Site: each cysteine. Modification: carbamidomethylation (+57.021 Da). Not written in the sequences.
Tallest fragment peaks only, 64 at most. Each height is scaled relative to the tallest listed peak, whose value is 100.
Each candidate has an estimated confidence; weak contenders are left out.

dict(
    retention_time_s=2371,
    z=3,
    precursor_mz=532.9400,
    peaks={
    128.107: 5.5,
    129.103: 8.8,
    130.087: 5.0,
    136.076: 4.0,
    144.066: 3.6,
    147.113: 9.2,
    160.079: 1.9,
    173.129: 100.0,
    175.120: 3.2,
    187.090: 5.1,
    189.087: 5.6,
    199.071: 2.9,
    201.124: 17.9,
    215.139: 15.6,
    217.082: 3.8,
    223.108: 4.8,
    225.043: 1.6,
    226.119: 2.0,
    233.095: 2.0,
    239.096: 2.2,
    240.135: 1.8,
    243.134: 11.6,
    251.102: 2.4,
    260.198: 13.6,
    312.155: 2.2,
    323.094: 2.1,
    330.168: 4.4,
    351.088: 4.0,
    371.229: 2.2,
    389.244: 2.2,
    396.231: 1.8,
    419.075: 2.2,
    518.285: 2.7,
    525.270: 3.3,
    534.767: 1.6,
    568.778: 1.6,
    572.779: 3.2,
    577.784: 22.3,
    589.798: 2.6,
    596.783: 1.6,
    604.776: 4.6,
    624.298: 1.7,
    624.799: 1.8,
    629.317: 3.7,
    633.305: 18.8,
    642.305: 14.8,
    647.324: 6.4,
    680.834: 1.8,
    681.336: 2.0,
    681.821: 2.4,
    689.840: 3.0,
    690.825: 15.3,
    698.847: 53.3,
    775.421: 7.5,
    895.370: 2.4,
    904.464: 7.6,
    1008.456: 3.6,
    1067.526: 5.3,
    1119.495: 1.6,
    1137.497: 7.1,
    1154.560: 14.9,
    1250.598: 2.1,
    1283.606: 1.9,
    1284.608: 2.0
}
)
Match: SILESYEKEEELK
Confidence in the match: 99%
Modified residues: none
Elemental formula: C70H113N15O27
Calculated monoisotopic mass: 1595.7930 Da
Error: +3.2 ppm
Interpreted peaks:
- y1-18, 129.10
- y1-17, 130.09
- immonium Y, 136.08
- y1, 147.11
- a2, 173.13
- ES-28 internal, 189.09
- ES-18 internal, 199.07
- b2, 201.12
- LE-28 internal, 215.14
- ES internal, 217.08
- SY-28 internal, 223.11
- SY-18 internal, 233.10
- LE internal, 243.13
- SY internal, 251.10
- y2, 260.20
- LES-18 internal, 312.16
- LES internal, 330.17
- y3-18, 371.23
- y3, 389.24
- y4, 518.29
- y9-18^2+, 568.78
- y9^2+, 577.78
- y5-18, 629.32
- y10-18^2+, 633.31
- y10^2+, 642.31
- y5, 647.32
- y11-18^2+, 689.84
- y11^2+, 698.85
- y6, 775.42
- y7, 904.46
- y8, 1067.53
- y9, 1154.56
- y10, 1283.61
- y10 iso1, 1284.61

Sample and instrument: The analysed material came from Homo sapiens. Fragmented using HCD.